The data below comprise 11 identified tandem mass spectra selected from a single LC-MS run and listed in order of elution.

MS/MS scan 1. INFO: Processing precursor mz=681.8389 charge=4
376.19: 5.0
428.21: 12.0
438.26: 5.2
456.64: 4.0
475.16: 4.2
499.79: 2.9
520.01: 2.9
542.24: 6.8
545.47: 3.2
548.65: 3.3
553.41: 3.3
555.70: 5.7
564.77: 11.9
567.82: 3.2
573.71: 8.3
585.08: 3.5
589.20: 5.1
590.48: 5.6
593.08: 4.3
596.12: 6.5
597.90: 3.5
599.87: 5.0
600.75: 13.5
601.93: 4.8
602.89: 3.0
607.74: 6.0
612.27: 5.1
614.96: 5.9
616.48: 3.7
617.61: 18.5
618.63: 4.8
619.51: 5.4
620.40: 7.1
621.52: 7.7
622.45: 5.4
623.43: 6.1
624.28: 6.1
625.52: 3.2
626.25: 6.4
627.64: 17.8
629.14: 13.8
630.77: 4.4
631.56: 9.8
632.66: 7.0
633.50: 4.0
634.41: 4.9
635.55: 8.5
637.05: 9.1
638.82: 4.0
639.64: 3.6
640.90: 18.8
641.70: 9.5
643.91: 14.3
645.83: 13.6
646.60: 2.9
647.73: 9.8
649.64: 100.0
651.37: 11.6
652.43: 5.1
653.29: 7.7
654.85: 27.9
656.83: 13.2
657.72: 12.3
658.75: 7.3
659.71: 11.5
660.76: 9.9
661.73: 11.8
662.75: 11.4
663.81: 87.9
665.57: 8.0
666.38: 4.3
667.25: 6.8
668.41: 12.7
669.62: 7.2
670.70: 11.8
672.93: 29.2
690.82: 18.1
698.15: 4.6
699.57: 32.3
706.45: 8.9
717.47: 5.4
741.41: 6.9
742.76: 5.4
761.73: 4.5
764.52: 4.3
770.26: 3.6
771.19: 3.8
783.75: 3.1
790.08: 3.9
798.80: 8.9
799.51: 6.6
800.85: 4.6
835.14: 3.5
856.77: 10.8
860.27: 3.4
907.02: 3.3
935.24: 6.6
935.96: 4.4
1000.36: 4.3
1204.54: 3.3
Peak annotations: 376.19 -> y1 | 699.57 -> y4 | 706.45 -> y11 2+ | 798.80 -> y13 2+ | 589.20 -> b4 | 428.21 -> b6 2+ | 564.77 -> b9 2+
Hits: {"[TMT6plex]-NSASHEGSEGQGNGQVQESHVK[TMT6plex]": 0.99}

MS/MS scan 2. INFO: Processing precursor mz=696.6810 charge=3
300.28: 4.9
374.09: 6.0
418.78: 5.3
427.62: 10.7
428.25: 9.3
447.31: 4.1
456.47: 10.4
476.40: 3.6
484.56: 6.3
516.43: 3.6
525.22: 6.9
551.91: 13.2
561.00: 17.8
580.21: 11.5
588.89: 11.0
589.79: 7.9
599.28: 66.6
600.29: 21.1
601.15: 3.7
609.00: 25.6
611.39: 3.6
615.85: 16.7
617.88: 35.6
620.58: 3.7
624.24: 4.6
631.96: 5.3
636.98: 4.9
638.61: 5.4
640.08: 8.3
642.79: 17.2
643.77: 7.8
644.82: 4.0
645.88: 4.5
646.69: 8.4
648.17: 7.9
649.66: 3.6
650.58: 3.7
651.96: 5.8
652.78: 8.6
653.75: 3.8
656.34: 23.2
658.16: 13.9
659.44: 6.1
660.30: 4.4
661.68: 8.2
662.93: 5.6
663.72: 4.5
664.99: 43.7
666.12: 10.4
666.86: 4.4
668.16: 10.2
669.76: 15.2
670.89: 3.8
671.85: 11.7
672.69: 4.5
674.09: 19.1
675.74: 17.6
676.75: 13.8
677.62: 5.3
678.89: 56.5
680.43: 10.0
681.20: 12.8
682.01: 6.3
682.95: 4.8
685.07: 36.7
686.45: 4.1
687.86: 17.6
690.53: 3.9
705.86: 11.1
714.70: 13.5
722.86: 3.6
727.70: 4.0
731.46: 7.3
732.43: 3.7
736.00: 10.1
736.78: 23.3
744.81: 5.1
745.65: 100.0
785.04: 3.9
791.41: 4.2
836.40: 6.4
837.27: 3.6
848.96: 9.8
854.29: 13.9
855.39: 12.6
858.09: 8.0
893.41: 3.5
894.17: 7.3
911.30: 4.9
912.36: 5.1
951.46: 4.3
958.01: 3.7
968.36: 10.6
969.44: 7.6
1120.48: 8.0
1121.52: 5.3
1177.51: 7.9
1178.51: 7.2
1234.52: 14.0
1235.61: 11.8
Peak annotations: 599.28 -> y6 | 854.29 -> y9 | 911.30 -> y10 | 456.47 -> y10 2+ | 968.36 -> y11 | 791.41 -> b7 | 1120.48 -> b12 | 561.00 -> b12 2+ | 1177.51 -> b13 | 1234.52 -> b14 | 617.88 -> b14 2+ | 745.65 -> b17 2+ | 836.40 -> y9-H2O | 551.91 -> b12-H2O 2+ | 580.21 -> b13-H2O 2+ | 609.00 -> b14-H2O 2+ | 848.96 -> b20-H2O 2+ or y21-H2O 2+ | 600.29 -> y6 13C | 837.27 -> y9-H2O 13C | 969.44 -> y11 13C | 1121.52 -> b12 13C | 1178.51 -> b13 13C | 1235.61 -> b14 13C
Hits: {"[TMT6plex]-GSGTGTTGSGGAGGPGTPGAAQR": 0.90}

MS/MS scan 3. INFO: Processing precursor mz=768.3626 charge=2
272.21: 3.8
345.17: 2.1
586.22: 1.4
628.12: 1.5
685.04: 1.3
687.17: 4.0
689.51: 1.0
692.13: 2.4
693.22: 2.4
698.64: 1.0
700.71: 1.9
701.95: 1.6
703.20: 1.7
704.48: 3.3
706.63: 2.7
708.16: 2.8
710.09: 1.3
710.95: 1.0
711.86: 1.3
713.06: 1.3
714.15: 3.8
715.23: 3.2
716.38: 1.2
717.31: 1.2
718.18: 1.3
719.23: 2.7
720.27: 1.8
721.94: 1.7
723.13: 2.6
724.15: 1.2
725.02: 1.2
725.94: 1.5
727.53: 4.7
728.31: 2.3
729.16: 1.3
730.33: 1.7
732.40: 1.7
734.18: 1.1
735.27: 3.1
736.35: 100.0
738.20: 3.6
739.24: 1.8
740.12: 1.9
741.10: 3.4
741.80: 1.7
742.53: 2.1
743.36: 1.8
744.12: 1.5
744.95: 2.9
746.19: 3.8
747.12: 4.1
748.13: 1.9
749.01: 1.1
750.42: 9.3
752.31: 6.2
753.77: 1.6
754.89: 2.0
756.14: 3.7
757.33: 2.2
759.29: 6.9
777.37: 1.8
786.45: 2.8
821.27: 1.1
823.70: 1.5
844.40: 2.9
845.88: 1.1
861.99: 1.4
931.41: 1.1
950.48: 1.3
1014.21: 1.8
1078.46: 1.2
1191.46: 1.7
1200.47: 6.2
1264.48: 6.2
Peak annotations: 272.21 -> y2 | 692.13 -> y6 | 345.17 -> b1 | 844.40 -> b5 | 1264.48 -> b9 | 759.29 -> precursor-H2O 2+
Hits: {"[TMT6plex]-DIQEESGM[Oxidation]EPR": 0.90}

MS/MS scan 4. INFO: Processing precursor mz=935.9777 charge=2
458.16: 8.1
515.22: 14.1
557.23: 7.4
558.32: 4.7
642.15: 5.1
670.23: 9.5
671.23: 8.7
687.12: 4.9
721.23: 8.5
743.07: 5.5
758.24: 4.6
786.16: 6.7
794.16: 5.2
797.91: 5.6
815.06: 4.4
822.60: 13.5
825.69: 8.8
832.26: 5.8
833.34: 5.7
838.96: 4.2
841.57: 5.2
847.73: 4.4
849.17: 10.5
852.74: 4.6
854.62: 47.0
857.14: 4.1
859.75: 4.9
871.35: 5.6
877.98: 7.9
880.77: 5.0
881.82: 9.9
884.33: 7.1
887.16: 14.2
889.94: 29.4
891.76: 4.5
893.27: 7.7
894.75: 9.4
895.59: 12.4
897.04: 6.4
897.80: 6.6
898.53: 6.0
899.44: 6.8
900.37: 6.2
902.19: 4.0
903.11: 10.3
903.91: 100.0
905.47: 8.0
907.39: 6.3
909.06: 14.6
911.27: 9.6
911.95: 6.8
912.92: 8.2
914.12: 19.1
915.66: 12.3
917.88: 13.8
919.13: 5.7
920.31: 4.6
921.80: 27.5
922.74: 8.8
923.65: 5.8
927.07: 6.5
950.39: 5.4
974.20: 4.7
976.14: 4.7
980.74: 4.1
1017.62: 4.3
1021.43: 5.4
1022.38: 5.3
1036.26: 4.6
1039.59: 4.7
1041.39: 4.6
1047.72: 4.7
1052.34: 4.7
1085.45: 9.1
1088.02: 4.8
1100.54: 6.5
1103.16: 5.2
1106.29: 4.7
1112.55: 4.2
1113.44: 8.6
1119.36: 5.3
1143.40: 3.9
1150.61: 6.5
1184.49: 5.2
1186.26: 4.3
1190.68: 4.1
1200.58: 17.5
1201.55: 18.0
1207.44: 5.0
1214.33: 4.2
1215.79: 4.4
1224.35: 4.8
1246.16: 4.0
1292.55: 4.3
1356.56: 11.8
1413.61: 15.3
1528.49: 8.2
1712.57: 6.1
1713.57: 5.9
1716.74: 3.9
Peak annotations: 721.23 -> y7 | 849.17 -> y8 | 950.39 -> y9 | 1113.44 -> y10 | 1184.49 -> y11 | 1413.61 -> y13 | 1528.49 -> y14 | 458.16 -> b2 | 758.24 -> b5 | 1150.61 -> b8 | 1207.44 -> b9 | 832.26 -> y8-NH3 | 670.23 -> b4-NH3 | 1190.68 -> b9-NH3
Hits: {"[TMT6plex]-IDTQAYTQGPTFSGR": 0.90}

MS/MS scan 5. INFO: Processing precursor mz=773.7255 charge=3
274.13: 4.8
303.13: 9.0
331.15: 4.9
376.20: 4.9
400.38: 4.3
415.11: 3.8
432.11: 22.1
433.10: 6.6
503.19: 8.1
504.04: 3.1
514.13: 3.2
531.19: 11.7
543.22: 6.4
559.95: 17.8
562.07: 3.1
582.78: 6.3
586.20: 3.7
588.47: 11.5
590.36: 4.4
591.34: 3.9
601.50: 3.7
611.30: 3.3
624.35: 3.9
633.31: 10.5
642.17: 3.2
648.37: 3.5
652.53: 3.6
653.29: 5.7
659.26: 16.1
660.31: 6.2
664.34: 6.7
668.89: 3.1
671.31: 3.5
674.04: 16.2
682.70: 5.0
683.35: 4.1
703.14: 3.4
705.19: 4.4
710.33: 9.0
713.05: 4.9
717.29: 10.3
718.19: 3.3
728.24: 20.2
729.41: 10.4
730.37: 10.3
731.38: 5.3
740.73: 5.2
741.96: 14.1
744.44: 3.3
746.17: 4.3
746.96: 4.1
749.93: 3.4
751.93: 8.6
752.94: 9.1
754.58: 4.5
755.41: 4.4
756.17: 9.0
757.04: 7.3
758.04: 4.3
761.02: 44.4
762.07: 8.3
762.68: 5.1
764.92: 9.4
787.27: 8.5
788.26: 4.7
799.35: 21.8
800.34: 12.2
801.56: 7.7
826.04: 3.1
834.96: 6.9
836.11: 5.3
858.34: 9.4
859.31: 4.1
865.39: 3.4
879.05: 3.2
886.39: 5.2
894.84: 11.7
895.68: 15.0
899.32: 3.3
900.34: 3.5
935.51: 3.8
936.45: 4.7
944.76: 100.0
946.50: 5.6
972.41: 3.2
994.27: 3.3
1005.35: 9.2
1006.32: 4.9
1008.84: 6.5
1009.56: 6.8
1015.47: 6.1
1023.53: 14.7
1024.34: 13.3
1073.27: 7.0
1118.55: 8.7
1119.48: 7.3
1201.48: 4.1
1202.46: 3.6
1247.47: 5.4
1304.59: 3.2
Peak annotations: 303.13 -> y2 | 432.11 -> y3 | 531.19 -> y4 | 659.26 -> y5 | 787.27 -> y6 | 900.34 -> y7 | 1015.47 -> y8 | 1201.48 -> y10 | 946.50 -> y16 2+ | 331.15 -> b1 | 858.34 -> b6 | 1005.35 -> b7 | 503.19 -> b7 2+ | 1118.55 -> b8 | 559.95 -> b8 2+ | 588.47 -> b9 2+ | 1304.59 -> b10 | 710.33 -> b11 2+ | 894.84 -> b14 2+ | 944.76 -> b15 2+ | 415.11 -> y3-NH3 | 433.10 -> y3 13C | 660.31 -> y5 13C | 788.26 -> y6 13C | 859.31 -> b6 13C | 1006.32 -> b7 13C | 1119.48 -> b8 13C | 1202.46 -> y10 13C
Hits: {"[TMT6plex]-TPETAEFLGEDLQQVEQR": 0.90}

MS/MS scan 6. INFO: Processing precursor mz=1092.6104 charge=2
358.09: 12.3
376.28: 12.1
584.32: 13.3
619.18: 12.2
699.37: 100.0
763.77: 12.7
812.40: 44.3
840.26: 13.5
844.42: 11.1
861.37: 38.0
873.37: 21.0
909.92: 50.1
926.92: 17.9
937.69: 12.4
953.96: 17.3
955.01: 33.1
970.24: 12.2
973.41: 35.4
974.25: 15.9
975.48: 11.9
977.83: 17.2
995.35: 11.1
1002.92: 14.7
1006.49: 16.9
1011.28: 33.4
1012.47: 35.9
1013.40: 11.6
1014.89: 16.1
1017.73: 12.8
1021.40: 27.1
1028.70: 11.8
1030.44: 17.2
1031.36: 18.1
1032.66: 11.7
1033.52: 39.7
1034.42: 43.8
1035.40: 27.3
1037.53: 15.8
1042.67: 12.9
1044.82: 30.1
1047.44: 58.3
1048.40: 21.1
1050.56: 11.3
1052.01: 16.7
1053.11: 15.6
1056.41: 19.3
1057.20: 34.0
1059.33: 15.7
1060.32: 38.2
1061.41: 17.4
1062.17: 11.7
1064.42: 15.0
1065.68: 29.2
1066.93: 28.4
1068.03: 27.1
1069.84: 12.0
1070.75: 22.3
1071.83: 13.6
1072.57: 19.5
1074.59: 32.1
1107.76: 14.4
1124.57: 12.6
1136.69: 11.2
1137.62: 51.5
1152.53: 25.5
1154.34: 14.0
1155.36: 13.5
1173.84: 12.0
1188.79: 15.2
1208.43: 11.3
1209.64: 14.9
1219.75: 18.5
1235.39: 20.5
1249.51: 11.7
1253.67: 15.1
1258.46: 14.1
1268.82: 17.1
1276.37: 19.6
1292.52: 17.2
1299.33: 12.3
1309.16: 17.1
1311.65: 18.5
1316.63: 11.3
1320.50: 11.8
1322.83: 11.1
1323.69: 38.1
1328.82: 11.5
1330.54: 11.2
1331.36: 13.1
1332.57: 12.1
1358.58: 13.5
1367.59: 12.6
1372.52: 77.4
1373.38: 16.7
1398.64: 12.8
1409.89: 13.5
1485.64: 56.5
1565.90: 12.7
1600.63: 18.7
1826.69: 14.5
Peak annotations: 376.28 -> y1 | 619.18 -> y3 | 861.37 -> y5 | 1047.44 -> y7 | 1372.52 -> y10 | 1485.64 -> y11 | 1600.63 -> y12 | 358.09 -> b1 | 584.32 -> b3 | 699.37 -> b4 | 812.40 -> b5 | 1137.62 -> b8 | 1323.69 -> b10 | 1565.90 -> b12 | 844.42 -> y5-NH3 | 1030.44 -> y7-NH3 | 1048.40 -> y7 13C | 1373.38 -> y10 13C
Hits: {"[TMT6plex]-QLLDLPLDADLENEK[TMT6plex]": 0.99}

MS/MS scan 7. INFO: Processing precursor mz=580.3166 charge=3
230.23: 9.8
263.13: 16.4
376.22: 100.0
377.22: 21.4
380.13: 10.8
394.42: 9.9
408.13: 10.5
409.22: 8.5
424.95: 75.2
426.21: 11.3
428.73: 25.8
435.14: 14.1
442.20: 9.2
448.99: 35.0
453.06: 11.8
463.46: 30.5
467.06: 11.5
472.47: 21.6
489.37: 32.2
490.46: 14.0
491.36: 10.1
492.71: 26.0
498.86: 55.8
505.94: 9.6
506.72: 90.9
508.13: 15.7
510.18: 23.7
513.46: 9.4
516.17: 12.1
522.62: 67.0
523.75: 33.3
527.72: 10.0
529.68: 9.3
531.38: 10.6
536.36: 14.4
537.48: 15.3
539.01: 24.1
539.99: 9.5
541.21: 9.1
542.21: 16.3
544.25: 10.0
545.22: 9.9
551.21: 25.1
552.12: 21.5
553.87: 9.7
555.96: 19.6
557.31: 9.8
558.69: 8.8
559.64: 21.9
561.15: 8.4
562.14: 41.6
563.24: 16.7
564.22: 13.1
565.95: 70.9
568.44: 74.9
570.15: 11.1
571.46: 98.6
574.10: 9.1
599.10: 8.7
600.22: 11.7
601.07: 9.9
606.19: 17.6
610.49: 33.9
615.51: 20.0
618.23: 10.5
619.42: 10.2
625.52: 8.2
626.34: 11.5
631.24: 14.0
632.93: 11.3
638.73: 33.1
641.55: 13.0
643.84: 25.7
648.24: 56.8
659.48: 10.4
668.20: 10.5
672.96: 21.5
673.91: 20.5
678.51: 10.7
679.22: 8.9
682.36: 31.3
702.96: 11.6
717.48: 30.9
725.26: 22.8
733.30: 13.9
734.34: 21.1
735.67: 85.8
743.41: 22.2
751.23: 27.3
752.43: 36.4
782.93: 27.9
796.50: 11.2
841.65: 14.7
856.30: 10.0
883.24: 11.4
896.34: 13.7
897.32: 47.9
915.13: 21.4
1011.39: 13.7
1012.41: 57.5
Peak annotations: 453.06 -> y3 | 510.18 -> y4 | 725.26 -> y6 | 796.50 -> y7 | 442.20 -> y8 2+ | 498.86 -> y9 2+ | 743.41 -> b5 | 472.47 -> b7 2+ | 615.51 -> b10 2+ | 643.84 -> b11 2+ | 717.48 -> b12 2+ | 782.93 -> b13 2+ | 626.34 -> b4-H2O | 463.46 -> b7-H2O 2+
Hits: {"[TMT6plex]-VVTDVLSASQGFMR": 0.90}

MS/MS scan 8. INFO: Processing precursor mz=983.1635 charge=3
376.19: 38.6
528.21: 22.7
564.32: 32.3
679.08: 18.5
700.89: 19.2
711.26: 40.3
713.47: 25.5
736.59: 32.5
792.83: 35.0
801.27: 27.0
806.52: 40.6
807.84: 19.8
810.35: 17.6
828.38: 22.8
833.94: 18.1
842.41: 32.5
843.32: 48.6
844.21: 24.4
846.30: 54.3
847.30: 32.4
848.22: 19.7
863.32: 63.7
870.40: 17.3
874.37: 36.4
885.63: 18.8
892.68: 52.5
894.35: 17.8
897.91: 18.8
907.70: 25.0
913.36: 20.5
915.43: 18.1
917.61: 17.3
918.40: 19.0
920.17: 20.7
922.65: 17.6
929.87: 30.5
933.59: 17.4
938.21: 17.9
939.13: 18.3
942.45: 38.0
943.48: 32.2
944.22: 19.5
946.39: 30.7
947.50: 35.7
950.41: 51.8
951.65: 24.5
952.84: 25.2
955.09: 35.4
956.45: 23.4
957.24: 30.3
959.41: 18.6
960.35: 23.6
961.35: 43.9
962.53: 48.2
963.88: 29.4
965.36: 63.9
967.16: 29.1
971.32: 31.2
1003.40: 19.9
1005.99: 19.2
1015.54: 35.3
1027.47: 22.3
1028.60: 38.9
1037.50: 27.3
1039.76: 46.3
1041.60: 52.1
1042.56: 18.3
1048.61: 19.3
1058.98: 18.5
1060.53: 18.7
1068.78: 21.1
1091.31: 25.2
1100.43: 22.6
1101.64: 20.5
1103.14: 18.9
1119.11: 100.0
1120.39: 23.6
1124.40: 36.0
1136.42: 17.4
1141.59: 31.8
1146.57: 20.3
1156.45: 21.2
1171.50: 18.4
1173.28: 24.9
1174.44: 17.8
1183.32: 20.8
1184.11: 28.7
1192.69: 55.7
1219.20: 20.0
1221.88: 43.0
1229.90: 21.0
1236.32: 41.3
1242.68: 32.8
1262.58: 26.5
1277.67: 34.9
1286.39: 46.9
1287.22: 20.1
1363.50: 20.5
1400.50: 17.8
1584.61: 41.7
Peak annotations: 376.19 -> y1 | 564.32 -> y3 | 711.26 -> y4 | 874.37 -> y5 | 1003.40 -> y6 | 1262.58 -> y9 | 1363.50 -> y10 | 960.35 -> y15 2+ | 713.47 -> b5 | 842.41 -> b6 | 913.36 -> b7 | 1156.45 -> b9 | 1400.50 -> b11 | 700.89 -> b11 2+ | 736.59 -> b12 2+ | 1584.61 -> b13 | 792.83 -> b13 2+ | 843.32 -> b14 2+ | 915.43 -> b16 2+ | 1037.50 -> b18 2+ | 1119.11 -> b19 2+ | 1192.69 -> b20 2+ | 1236.32 -> b21 2+ | 1286.39 -> b22 2+ | 1100.43 -> y7-H2O | 1277.67 -> b22-H2O 2+ | 1028.60 -> b8 or b18-H2O 2+
Hits: {"[TMT6plex]-LSGLLEADQDEALTGSDEYFSTK[TMT6plex]": 0.90}

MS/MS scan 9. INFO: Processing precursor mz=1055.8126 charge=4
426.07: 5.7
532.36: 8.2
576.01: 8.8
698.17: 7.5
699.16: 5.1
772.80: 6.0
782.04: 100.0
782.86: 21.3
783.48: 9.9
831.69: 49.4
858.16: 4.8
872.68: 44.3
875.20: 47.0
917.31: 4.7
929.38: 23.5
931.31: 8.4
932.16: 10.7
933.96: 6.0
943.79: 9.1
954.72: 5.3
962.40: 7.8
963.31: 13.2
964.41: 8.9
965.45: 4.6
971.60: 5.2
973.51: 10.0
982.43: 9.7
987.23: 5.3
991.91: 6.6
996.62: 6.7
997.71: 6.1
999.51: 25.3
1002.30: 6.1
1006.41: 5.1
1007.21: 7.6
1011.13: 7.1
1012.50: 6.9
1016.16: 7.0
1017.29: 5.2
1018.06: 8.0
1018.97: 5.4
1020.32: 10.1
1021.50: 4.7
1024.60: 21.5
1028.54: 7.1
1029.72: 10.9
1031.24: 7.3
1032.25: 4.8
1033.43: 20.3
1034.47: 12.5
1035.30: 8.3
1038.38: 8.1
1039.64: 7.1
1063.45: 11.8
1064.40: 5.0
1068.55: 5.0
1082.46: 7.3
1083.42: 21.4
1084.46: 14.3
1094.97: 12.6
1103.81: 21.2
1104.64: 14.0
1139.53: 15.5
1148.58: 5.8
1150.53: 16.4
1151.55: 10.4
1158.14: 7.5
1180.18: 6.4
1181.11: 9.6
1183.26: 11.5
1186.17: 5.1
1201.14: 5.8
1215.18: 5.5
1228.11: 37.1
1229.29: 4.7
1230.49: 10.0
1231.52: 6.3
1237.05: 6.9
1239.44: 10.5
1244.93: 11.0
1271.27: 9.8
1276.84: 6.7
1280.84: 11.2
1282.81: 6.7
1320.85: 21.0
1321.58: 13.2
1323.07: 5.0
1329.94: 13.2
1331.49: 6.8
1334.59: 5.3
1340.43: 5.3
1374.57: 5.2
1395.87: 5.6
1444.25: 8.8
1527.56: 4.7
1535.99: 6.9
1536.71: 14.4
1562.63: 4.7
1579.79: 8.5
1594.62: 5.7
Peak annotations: 971.60 -> y6 | 782.04 -> y12 2+ | 831.69 -> y13 2+ | 875.20 -> y14 2+ | 1103.81 -> y19 2+ | 1139.53 -> y20 2+ | 1239.44 -> y22 2+ | 1594.62 -> y29 2+ | 962.40 -> b8 | 1033.43 -> b9 | 872.68 -> b16 2+ | 1180.18 -> b23 2+ | 1329.94 -> b26 2+ | 1228.11 -> b24-H2O 2+ | 1271.27 -> b25-H2O 2+ | 1320.85 -> b26-H2O 2+ | 1034.47 -> b9 13C
Hits: {"[TMT6plex]-GDTSASITAPTEAAQIISAAGDTLSVPAPVVQHEESIK[TMT6plex]": 0.90}

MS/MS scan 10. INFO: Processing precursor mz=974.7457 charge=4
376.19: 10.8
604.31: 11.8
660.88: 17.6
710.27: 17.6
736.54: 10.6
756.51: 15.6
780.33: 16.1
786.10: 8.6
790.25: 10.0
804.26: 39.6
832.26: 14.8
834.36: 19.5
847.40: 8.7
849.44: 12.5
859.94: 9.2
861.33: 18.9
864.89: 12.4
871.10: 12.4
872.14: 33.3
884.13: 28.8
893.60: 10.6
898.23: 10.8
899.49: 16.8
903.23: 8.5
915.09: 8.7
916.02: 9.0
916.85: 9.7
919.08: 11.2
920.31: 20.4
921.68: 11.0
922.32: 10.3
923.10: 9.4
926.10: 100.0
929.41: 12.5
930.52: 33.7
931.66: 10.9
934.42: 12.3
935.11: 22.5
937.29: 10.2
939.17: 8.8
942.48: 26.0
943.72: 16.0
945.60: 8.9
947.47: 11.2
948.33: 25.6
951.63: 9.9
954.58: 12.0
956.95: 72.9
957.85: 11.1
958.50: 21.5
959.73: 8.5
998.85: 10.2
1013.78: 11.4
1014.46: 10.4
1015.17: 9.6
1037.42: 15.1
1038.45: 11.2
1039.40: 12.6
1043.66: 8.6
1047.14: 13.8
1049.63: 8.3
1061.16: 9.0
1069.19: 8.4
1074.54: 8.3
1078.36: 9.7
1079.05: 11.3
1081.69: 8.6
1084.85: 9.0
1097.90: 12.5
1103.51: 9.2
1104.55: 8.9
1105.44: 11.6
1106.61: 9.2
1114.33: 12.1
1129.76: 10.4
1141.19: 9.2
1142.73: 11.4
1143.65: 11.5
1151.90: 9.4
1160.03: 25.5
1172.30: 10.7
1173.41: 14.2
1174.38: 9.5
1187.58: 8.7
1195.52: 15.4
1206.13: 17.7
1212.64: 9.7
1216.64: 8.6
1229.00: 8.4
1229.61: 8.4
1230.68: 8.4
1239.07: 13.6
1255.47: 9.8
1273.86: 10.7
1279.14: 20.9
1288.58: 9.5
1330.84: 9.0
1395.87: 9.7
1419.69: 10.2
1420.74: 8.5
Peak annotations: 604.31 -> y5 | 1014.46 -> y19 2+ | 1160.03 -> y22 2+ | 1195.52 -> y23 2+ | 1239.07 -> y24 2+ | 1288.58 -> y25 2+ | 1039.40 -> b9 | 1419.69 -> b13 | 935.11 -> b18 2+ | 1084.85 -> b21 2+ | 926.10 -> b18-H2O 2+ | 1420.74 -> b13 13C
Hits: {"[TMT6plex]-VGEPGQAGNPALVSAYGAGLEGGTTGIQSEFFINTTR": 0.90}

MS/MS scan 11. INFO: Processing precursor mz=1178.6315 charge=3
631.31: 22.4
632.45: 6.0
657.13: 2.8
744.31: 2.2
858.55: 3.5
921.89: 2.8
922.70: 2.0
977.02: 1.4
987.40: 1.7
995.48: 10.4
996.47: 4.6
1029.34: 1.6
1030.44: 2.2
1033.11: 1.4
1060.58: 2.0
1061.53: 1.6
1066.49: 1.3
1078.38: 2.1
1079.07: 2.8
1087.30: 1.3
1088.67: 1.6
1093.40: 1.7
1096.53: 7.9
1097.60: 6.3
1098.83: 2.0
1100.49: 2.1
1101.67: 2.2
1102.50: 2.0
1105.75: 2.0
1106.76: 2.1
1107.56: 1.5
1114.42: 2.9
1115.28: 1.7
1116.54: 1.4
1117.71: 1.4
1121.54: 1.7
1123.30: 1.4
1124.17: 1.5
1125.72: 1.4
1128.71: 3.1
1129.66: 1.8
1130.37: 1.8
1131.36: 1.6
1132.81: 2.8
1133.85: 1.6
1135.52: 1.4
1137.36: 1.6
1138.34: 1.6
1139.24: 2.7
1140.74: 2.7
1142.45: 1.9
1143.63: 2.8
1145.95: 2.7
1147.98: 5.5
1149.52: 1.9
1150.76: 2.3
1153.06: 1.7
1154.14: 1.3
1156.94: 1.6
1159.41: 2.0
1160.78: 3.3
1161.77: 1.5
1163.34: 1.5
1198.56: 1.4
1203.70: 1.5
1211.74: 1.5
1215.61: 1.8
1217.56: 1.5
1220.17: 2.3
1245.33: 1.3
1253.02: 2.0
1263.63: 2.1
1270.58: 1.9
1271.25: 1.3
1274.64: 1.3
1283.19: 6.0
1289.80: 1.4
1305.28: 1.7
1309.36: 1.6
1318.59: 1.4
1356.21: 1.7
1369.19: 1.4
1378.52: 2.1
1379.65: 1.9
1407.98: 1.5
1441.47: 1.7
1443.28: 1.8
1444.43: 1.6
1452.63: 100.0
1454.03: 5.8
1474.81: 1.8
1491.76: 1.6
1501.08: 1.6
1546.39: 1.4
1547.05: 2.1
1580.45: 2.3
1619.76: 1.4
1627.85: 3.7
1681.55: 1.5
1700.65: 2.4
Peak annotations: 631.31 -> y4 | 744.31 -> y5 | 858.55 -> y6 | 1100.49 -> y8 | 1106.76 -> y18 2+ | 995.48 -> b7 | 1096.53 -> b8 | 921.89 -> b15 2+ | 1452.63 -> b24 2+ | 632.45 -> y4 13C | 996.47 -> b7 13C | 1097.60 -> b8 13C
Hits: {"[TMT6plex]-VYGSFLVTPESGYNVSLLYDLENLPASK[TMT6plex]": 0.90}

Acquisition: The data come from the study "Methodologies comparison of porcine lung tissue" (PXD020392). Sample source (organism): Sus scrofa domesticus. Lung proteins extracted by boiling in SDS/NP-40 lysis buffer, BCA and in-gel quantitation, TMT 11-plex labelling, peptide fractionation, Orbitrap LC-MS with MS2, SPS-MS3 or RTS-MS3 acquisition. Recorded for this sample: material: lung tissue; tmt mix: control and hydrogen sulfide inhalation lung samples; fraction: fraction 4. Protein digestion was performed with trypsin. MS/MS on Orbitrap Fusion Lumos, fragmentation by CID. Expect fragment mass errors of up to 0.5 m/z.